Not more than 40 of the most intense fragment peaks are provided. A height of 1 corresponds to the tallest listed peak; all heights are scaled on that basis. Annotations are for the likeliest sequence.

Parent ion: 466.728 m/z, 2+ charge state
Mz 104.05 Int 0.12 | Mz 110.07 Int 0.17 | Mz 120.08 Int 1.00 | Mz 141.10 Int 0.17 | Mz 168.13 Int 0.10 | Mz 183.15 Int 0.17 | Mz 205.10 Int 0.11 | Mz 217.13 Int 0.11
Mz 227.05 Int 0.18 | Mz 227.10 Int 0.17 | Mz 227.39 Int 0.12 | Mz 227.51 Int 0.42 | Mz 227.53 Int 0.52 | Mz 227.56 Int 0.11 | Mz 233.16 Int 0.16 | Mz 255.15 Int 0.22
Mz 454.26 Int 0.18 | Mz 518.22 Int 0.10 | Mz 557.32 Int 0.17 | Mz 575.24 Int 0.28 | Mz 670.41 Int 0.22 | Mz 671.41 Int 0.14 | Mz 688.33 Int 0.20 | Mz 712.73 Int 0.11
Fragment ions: y4 = 518.22, y5 = 575.24, y6 = 688.33, y2-NH3 = 255.15, a2 = 217.13, immonium F = 120.08
Plausible peptides:
  FPLGPC(+45.99)PR, probability 90%
Formula: C42H65N11O9S2 | Monoisotopic mass: 931.4408 Da | Share of listed intensity explained: 36% | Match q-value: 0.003 | Species: Homo sapiens | Neutral mass: 931.441 Da | Residues the ladder does not order: F1-P2, P5-R8

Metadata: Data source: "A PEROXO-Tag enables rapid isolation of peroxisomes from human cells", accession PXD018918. The sample originates from Homo sapiens. Recorded for this sample: strain: HEK293T; material: whole-cell lysate; extract: none (whole-cell digest); pool: Control-PEROXO and HA-PEROXO cells combined, high pH fractionated. Digestion protease: trypsin. Source instrument: Q Exactive HF-X.